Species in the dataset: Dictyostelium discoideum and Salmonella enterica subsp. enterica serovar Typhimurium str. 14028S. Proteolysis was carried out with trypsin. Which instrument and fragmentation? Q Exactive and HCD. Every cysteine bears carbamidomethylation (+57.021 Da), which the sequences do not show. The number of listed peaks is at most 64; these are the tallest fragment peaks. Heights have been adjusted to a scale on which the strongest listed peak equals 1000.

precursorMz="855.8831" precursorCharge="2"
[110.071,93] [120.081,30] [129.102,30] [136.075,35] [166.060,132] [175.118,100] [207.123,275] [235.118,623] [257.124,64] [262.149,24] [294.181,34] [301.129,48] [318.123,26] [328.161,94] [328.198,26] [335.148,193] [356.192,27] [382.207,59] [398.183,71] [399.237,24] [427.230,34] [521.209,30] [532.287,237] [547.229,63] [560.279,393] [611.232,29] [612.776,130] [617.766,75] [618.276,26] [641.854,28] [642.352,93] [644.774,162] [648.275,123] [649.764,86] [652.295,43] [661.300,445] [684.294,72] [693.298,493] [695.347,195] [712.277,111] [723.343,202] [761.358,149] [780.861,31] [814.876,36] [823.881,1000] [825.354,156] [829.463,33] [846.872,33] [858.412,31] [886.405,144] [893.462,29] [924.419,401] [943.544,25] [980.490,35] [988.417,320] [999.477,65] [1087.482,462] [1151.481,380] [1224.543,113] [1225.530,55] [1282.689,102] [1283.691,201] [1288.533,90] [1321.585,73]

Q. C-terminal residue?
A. R (arginine).

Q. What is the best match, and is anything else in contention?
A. (pyro)-QTIPHYYLTM(ox)ECR (almost certain, 99%)

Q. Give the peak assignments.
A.
175.118: y1
335.148: y2
712.277: y5
825.354: y6
988.417: y7
1151.481: y8
1288.533: y9
644.774: y9^2
693.298: y10^2
560.279: b5
723.343: b6
886.405: b7
318.123: y2-NH3
547.229: y4-CH4SO
648.275: y5-CH4SO
761.358: y6-CH4SO
924.419: y7-CH4SO
1087.482: y8-CH4SO
1224.543: y9-CH4SO
612.776: y9-CH4SO^2
1321.585: y10-CH4SO
661.300: y10-CH4SO^2
684.294: y10-H2O^2
532.287: a5
695.347: a6
858.412: a7
823.881: p-CH4SO^2
846.872: p-H2O^2
398.183: int PHY
110.071: imm(H)
136.075: imm(Y)

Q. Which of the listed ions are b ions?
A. b5, b6 and b7.

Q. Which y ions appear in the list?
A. y1, y2, y5, y6, y7, y8, y9 and y10.

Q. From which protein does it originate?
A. Dihydrolipoyllysine-residue acetyltransferase component of pyruvate dehydrogenase complex, mitochondrial (pdhC, P36413, Dictyostelium discoideum), residues 430 to 442.